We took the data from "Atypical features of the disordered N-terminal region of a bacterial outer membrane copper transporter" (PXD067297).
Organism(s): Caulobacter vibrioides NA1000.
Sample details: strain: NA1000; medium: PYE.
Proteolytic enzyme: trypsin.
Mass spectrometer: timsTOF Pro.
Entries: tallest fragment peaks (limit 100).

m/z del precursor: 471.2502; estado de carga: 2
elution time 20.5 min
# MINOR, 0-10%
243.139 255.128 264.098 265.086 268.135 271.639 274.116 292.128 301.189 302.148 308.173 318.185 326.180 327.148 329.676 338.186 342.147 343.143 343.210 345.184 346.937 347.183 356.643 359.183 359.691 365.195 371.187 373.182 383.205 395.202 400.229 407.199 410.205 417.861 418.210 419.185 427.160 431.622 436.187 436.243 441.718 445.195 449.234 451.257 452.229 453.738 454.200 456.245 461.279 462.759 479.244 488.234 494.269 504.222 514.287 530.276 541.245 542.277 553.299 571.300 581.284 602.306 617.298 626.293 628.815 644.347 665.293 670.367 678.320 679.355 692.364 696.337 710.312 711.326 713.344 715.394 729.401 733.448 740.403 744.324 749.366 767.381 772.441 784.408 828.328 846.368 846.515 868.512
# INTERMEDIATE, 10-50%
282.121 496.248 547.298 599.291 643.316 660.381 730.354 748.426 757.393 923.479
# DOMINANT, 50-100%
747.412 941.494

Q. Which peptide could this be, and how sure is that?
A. H[Carbamidomethyl]SLFGPAR 85%; alternatively [Carbamidomethyl]-HSLFGPAR 5%
Positional isomers that this scan does not fully resolve.

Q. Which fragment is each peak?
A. 271.639: b(4)++, 282.121: b(2), 302.148: int FGP, 326.180: y(3)-NH3, 343.210: y(3), 383.205: y(4)-NH3, 395.202: b(3), 400.229: y(4), 530.276: y(5)-NH3, 542.277: b(4), 547.298: y(5), 571.300: a(5), 581.284: b(5)-H2O, 599.291: b(5), 660.381: y(6), 696.337: b(6), 729.401: y(7)-H2O, 747.412: y(7), 749.366: b(7)-H2O, 767.381: b(7), 941.494: precursor

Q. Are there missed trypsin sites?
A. No site was missed.

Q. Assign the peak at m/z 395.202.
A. The signal at m/z 395.202 corresponds to b(3), namely the first 3 residues (HSL), charge 1+.

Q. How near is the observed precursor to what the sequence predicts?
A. With a calculated m/z of 471.2512, the error comes to -2.2 ppm.